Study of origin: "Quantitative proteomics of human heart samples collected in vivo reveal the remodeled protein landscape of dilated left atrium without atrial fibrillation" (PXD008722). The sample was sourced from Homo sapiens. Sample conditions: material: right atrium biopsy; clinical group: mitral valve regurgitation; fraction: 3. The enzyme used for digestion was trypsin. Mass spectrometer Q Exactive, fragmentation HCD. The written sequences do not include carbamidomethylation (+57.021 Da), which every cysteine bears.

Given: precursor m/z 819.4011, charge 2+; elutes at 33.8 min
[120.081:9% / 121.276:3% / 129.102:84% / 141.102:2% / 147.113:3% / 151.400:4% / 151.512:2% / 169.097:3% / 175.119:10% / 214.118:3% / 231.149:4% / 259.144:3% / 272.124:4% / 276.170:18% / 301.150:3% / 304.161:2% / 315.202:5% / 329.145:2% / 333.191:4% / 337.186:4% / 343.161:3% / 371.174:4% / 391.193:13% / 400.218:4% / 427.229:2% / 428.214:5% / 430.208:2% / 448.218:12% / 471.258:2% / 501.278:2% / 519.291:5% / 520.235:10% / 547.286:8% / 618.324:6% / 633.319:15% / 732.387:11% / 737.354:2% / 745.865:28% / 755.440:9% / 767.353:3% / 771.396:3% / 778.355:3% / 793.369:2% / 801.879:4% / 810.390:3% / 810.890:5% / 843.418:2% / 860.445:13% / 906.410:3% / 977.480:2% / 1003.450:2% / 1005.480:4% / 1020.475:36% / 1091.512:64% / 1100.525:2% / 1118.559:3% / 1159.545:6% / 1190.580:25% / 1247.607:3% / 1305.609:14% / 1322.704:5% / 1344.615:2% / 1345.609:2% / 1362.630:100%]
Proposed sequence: FKGDVACQVLESER
Est. probability: 99%
Chemical formula: C69H112N20O24S; Error: -0.2 ppm; Bonds covered: 13 of 13; Protein match: Unconventional myosin-XVIIIb (MYO18B, Q8IUG5); Position in protein: 1451-1464; Species: Homo sapiens; Stretches of unproven order: none
Peak assignments:
| m/z | ion |
|---|---|
| 175.119 | y1 |
| 304.161 | y2 |
| 391.193 | y3 |
| 520.235 | y4 |
| 633.319 | y5 |
| 732.387 | y6 |
| 860.445 | y7 |
| 1020.475 | y8 |
| 1091.512 | y9 |
| 1190.580 | y10 |
| 1305.609 | y11 |
| 1362.630 | y12 |
| 745.865 | y13^2 |
| 276.170 | b2 |
| 333.191 | b3 |
| 448.218 | b4 |
| 547.286 | b5 |
| 618.324 | b6 |
| 778.355 | b7 |
| 906.410 | b8 |
| 1005.480 | b9 |
| 1118.559 | b10 |
| 1247.607 | b11 |
| 843.418 | y7-17 |
| 1003.450 | y8-17 |
| 1344.615 | y12-18 |
| 1345.609 | y12-17 |
| 737.354 | y13-17^2 |
| 259.144 | b2-17 |
| 430.208 | b4-18 |
| 519.291 | a5 |
| 977.480 | a9 |
| 810.390 | prec-18^2 |
| 810.890 | prec-17^2 |
| 272.124 | internal GDV |
| 301.150 | internal KGD |
| 343.161 | internal GDVA |
| 400.218 | internal KGDV |
| 120.081 | immonium F |